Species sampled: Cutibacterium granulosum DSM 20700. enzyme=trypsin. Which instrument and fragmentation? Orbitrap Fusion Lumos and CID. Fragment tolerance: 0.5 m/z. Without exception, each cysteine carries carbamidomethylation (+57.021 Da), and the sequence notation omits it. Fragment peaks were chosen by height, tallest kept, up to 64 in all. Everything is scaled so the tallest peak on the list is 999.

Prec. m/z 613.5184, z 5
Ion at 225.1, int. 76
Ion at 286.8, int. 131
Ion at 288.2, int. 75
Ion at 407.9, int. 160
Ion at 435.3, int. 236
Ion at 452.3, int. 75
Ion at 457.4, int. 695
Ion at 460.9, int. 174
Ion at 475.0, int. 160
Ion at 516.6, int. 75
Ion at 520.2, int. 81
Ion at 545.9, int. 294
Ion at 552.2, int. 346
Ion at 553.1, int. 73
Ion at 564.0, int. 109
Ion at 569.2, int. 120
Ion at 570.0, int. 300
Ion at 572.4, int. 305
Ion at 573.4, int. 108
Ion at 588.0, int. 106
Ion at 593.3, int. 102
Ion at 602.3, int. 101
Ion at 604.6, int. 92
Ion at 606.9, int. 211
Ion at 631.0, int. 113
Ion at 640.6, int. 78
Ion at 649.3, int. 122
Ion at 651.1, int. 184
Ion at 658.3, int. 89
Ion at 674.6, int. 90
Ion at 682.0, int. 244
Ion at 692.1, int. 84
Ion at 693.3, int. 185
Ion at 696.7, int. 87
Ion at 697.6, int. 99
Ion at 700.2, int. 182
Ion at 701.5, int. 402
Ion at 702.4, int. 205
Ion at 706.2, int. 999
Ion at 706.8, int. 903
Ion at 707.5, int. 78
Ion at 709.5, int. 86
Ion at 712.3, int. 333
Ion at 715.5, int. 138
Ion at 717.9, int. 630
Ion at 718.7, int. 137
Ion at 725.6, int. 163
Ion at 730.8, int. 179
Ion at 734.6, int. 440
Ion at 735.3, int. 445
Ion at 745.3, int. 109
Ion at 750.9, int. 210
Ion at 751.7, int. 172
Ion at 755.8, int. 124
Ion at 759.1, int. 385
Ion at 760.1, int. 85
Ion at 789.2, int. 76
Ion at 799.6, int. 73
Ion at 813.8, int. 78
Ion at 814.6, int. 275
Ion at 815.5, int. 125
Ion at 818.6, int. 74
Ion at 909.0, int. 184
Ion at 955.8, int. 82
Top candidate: KLVGVQWHPEVHHSESGQDVLEHFLR 0.99
Elemental formula: C138H207N41O39
Error: +2.7 ppm
Share of listed intensity explained: 44%
Backbone bonds with an ion: 12 of 25
Protein's organism: Cutibacterium granulosum
Precursor neutral mass: 3062.556 Da
Explained peaks:
- b(2)-NH3, 225.1
- y(4)++, 286.8
- y(2), 288.2
- y(6)++, 407.9
- y(3), 435.3
- y(7)++, 457.4
- b(8)++, 475.0
- y(14)+++, 552.2
- y(4), 572.4
- y(4) iso1, 573.4
- b(10)++, 588.0
- y(11)++, 651.1
- y(5), 701.5
- y(5) iso1, 702.4
- b(12)++ or y(18)+++, 706.2
- y(12)++, 715.5
- b(19)+++, 717.9
- y(13)++, 759.1
- y(6), 814.6
- y(6) iso1, 815.5